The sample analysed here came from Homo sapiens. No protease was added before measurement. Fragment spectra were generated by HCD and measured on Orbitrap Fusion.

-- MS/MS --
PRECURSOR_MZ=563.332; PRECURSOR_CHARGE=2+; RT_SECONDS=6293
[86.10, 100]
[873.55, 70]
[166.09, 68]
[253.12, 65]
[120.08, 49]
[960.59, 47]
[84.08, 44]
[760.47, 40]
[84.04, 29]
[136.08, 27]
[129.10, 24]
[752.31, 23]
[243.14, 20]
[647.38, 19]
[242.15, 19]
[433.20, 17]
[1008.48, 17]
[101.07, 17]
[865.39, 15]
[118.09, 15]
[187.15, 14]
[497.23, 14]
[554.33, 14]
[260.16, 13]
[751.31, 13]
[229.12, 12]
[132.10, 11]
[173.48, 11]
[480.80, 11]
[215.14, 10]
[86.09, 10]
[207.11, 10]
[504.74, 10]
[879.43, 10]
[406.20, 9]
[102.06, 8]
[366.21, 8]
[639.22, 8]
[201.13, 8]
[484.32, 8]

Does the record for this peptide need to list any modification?
No, there is none to report.

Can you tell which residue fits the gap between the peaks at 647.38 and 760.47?
The residue mass of leucine or isoleucine (L/I) is 113.08, which matches the gap of 113.09.

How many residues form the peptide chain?
A total of 9 residues.

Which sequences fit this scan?
KLLEYILSF
Match confidence: 99%

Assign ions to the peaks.
| m/z | ion |
|---|---|
| 166.09 | y1 |
| 253.12 | y2 |
| 366.21 | y3 |
| 484.32 | b4 |
| 647.38 | b5 |
| 760.47 | b6 |
| 873.55 | b7 |
| 960.59 | b8 |
| 480.80 | b8^2 |
| 554.33 | precursor-H2O^2 |
| 201.13 | internal-LS |
| 215.14 | internal-LE-CO |
| 243.14 | internal-LE |
| 406.20 | internal-LEY |
| 84.04 | imm E-H2O |
| 84.08 | imm K-NH3 |
| 86.10 | imm L/I |
| 102.06 | imm E |
| 120.08 | imm F |
| 136.08 | imm Y |